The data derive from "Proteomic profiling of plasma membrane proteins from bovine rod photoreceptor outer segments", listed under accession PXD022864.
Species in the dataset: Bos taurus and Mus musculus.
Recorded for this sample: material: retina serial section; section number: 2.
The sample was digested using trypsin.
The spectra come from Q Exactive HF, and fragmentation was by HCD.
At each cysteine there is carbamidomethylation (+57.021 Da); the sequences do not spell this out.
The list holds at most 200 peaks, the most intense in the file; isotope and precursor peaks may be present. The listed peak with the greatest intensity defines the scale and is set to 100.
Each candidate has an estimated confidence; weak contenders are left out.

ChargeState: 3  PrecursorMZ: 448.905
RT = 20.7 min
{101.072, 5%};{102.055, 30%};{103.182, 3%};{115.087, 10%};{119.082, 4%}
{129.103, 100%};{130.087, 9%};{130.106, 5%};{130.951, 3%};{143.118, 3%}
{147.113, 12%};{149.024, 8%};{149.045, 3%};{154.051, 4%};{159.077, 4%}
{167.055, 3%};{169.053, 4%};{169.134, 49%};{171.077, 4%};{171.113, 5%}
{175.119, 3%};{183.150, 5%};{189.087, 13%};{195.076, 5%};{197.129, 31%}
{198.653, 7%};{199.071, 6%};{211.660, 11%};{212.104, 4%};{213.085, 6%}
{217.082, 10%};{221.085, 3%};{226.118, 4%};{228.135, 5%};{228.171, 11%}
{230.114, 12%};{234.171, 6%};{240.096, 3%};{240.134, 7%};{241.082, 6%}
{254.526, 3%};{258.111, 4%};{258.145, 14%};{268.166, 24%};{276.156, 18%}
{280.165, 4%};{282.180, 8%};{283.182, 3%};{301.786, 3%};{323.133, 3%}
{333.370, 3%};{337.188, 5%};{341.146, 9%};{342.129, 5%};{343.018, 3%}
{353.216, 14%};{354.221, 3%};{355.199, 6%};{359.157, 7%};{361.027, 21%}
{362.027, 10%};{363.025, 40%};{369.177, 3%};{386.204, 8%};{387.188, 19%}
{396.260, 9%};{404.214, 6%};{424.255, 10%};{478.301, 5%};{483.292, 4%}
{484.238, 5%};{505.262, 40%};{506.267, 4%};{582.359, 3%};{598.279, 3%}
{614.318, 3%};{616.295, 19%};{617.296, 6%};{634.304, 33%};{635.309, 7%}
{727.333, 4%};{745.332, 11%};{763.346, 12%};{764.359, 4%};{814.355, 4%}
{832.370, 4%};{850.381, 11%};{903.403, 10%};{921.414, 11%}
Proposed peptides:
  VKPVASEETQEK [high]
Modifications: none
Formula: C57H97N15O22
Theoretical neutral mass: 1343.6933 Da
Bonds covered: 9 of 11
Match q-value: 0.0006
Protein: S-arrestin (Sag, P20443)
Species: Mus musculus
Precursor neutral mass: 1343.693 Da
Cleavage: one end was not made by the enzyme
What each peak is: [(101.072, "imm Q"), (102.055, "imm E"), (129.103, "y1-H2O"), (130.087, "y1-NH3"), (130.106, "y1-H2O 13C"), (147.113, "y1"), (228.171, "b2"), (258.145, "y2-H2O"), (268.166, "int(PVA)"), (276.156, "y2"), (341.146, "int(ETQ-H2O)"), (355.199, "int(PVAS)"), (359.157, "int(ETQ)"), (386.204, "y3-H2O"), (387.188, "y3-NH3"), (396.260, "int(KPVA)"), (404.214, "y3"), (478.301, "b5-NH3"), (484.238, "int(PVASE)"), (505.262, "y4"), (506.267, "y4 13C"), (582.359, "b6"), (614.318, "y11-H2O 2+"), (616.295, "y5-H2O"), (617.296, "y5-H2O 13C"), (634.304, "y5"), (635.309, "y5 13C"), (745.332, "y6-H2O"), (763.346, "y6"), (832.370, "y7-H2O"), (850.381, "y7"), (903.403, "y8-H2O"), (921.414, "y8")]